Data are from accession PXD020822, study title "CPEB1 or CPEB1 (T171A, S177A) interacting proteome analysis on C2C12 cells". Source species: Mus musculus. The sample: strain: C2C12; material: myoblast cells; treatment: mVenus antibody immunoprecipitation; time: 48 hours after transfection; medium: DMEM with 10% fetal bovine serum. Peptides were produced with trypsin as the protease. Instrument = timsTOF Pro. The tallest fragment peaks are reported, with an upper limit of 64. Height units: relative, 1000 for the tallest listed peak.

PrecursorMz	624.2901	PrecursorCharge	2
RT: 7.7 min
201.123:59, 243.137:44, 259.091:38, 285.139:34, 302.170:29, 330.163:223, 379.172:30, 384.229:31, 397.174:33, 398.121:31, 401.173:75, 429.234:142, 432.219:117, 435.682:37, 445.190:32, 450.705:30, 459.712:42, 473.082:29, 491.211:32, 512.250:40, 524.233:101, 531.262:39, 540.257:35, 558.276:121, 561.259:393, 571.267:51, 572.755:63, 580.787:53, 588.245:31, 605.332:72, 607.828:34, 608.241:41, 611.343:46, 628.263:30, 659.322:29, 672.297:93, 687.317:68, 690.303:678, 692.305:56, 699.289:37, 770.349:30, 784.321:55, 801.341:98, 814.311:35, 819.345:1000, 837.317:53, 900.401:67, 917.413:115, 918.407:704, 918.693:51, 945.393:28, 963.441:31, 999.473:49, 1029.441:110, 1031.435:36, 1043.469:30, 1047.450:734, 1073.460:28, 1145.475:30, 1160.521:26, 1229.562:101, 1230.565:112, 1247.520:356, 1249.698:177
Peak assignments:
- y3, 432.22
- y4, 561.26
- y5, 690.30
- y6, 819.35
- y7, 918.41
- y7++, 459.71
- y8, 1047.45
- y8++, 524.23
- y9, 1160.52
- b2, 201.12
- b3, 330.16
- b4, 429.23
- b5, 558.28
- b6, 687.32
- b8, 945.39
- b9, 1073.46
- y5-H2O, 672.30
- y6-H2O, 801.34
- y6-H2O++, 401.17
- y7-H2O, 900.40
- y7-H2O++, 450.71
- y8-H2O, 1029.44
- b5-H2O, 540.26
- a3, 302.17
- a6, 659.32
- a8, 917.41
- int EE, 259.09
Best hit: SLEVEEEEQR [99%]
Modifications: none
Calculated mass: 1246.5677 Da
Mass error: -1.7 ppm
Matched intensity: 71%
Backbone bonds with an ion: 9 of 9
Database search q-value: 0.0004
Protein match: Nestin (Nes, Q6P5H2)
Location: 862-871
Measured neutral mass: 1246.566 Da
Order not shown by the fragments: none